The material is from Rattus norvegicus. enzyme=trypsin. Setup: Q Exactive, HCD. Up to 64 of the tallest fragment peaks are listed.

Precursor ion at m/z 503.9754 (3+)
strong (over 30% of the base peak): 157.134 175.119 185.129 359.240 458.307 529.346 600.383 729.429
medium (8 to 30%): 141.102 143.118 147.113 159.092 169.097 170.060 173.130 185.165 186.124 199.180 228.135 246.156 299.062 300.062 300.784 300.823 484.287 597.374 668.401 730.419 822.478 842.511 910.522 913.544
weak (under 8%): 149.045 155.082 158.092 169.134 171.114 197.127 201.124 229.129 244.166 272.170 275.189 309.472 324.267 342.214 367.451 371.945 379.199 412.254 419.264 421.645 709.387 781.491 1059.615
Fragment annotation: 175.119: y1 +R, 246.156: y2 +A, 359.240: y3 +L, 458.307: y4 +V, 529.346: y5 +A, 600.383: y6 +A, 729.429: y7 +E, 842.511: y8 +I, 913.544: y9 +A, 185.129: b2 +AL, 412.254: b4 +LN, 597.374: b5 +K(+57.02), 668.401: b6 +A, 781.491: b7 +I, 910.522: b8 +E, 158.092: y1-17, 229.129: y2-17, 342.214: y3-17, 157.134: a2, 143.118: int(AV-28), 171.114: int(AV), 228.135: int(LN), 484.287: int(LNK(+57.02)A)
Putative IDs:
- ALLNK(+57.02)AIEAAVLAR 85%
Modified residues: carbamidomethylation on K5; Formula: C67H120N20O19; Calculated mass: 1508.9039 Da; Precursor error: +0.3 ppm; Share of listed intensity explained: 64%; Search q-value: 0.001